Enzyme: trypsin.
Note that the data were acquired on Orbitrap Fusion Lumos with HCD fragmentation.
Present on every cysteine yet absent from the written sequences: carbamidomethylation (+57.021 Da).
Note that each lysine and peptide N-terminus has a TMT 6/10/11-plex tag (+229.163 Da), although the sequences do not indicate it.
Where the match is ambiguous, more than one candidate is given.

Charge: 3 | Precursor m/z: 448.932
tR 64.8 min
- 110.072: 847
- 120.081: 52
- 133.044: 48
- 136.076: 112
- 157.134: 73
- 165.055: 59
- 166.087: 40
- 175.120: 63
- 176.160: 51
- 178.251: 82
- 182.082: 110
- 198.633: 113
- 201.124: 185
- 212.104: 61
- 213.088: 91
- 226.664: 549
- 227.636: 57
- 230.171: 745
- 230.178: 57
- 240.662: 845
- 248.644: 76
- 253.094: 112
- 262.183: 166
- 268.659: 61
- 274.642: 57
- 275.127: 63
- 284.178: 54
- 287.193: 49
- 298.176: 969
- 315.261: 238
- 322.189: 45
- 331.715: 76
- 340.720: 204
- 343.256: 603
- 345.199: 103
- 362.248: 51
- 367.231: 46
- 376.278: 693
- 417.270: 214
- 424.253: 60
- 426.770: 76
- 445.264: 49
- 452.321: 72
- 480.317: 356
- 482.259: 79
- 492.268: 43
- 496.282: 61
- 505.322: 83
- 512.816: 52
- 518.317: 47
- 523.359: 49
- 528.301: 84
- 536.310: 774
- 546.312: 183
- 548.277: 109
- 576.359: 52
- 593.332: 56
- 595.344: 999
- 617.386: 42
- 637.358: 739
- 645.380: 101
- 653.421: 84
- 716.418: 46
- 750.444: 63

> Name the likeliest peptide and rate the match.
  IHDITCK: secure

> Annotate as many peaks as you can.
110.072 = imm H; 133.044 = imm C(cam); 230.171 = tag ion; 240.662 = b2²⁺; 253.094 = internal HD; 268.659 = y2²⁺; 298.176 = b3²⁺; 315.261 = a1; 343.256 = b1; 376.278 = y1; 452.321 = a2; 480.317 = b2; 536.310 = y2; 595.344 = b3; 637.358 = y3; 750.444 = y4

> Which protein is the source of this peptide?
Uncharacterized protein (Dhaf_1215, B8G157), residues 140 to 146.